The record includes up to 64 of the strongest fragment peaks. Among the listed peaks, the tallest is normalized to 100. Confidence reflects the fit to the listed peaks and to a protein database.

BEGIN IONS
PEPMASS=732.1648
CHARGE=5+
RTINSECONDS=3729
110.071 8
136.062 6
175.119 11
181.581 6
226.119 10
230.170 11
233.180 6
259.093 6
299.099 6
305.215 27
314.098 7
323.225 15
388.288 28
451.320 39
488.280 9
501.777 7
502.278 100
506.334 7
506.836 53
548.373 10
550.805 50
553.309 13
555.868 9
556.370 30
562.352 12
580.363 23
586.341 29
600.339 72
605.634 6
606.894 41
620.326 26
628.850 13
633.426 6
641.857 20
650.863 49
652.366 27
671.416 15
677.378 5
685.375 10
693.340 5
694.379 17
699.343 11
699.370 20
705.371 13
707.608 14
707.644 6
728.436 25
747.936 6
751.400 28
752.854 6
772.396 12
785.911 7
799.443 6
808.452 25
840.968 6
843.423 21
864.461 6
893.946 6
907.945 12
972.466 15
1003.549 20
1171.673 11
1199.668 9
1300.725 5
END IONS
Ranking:
#1 (tmtpro)-RPTETNPVTSNS(ph)DEEC(cam)NETVK(tmtpro)EK(tmtpro) (0.90)
#2 (tmtpro)-RPTETNPVTS(ph)NSDEEC(cam)NETVK(tmtpro)EK(tmtpro) (0.05)
Mods: a TMTpro tag on the N-terminus, phosphorylation on S12, carbamidomethylation on C16, a TMTpro tag on K21 and a TMTpro tag on K23 | Molecular formula: C130[13C]21H250N35[15N]6O58PS | Calculated mass: 3655.7858 Da | Precursor mass error: +0.5 ppm | Matched intensity: 67% | Protein: Transcriptional regulator ATRX (ATRX, P46100) | Location: 666-688 | Organism: Homo sapiens | Observed mass: 3655.788 Da
Fragment assignments (first sequence):
451.320	y1
580.363	y2
506.836	y3^2
556.370	y4^2
606.894	y5^2
671.416	y6^2
728.436	y7^2
808.452	y8^2
1003.549	b6
502.278	b6^2
550.805	b7^2
1199.668	b8
600.339	b8^2
1300.725	b9
650.863	b9^2
694.379	b10^2
751.400	b11^2
562.352	y2-18
799.443	y8-18^2
864.461	y9-17^2
641.857	b9-18^2
685.375	b10-18^2
785.911	b12-98^2
843.423	b13-98^2
907.945	b14-98^2
972.466	b15-98^2
1171.673	a8
259.093	internal EE
633.426	internal TVK(tmtpro)
305.215	whole tag

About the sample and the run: Species sampled: Homo sapiens. Sample details: material: cortical organoids. The protease here was trypsin. Instrument: Orbitrap Fusion Lumos, HCD.